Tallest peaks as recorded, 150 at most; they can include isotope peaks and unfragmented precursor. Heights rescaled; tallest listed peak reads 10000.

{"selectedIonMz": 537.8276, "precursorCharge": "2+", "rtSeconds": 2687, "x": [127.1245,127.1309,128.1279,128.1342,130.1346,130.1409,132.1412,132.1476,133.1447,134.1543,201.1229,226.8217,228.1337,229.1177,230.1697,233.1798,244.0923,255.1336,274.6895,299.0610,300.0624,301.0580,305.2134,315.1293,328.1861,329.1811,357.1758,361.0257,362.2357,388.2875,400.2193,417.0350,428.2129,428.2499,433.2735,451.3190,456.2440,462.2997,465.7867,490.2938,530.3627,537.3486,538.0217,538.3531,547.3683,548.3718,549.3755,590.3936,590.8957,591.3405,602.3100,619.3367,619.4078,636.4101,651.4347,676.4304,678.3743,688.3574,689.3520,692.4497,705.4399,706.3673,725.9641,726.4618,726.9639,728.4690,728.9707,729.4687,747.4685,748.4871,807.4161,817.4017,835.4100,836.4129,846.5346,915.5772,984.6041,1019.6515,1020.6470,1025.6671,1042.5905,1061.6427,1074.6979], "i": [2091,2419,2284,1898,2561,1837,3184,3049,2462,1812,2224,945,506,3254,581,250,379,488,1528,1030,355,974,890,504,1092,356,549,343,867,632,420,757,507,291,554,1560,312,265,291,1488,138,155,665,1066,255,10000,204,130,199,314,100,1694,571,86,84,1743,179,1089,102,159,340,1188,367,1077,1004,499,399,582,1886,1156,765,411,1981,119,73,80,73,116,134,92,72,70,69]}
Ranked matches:
- DLVAGAPK(tmtpro) (confidence 99%)
Molecular formula: C42[13C]7H84N10[15N]2O14; Calculated mass: 1073.6405 Da; Mass error: +0.1 ppm; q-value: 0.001; Species: Bdellovibrio bacteriovorus; Observed mass: 1073.641 Da; Order not shown by the fragments: D1-L2
Ion assignments: y2 548.3718, b2 229.1177, reporter ion 132.1412, reporter ion 132.1476, reporter ion 130.1346, reporter ion 133.1447, reporter ion 127.1309, reporter ion 128.1279, a2 201.1229, reporter ion 127.1245, reporter ion 128.1342, y5 747.4685, reporter ion 130.1409, reporter ion 134.1543, y4 676.4304, y1 451.3190, b3 328.1861, intact tag 305.2134, y3 619.4078, internal VAG 228.1337, b5 456.2440, a5 428.2499, y2 13C 549.3755, y2-H2O 530.3627, y6 846.5346

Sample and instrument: The digest was prepared with trypsin. Instrument of acquisition: Orbitrap Fusion Lumos.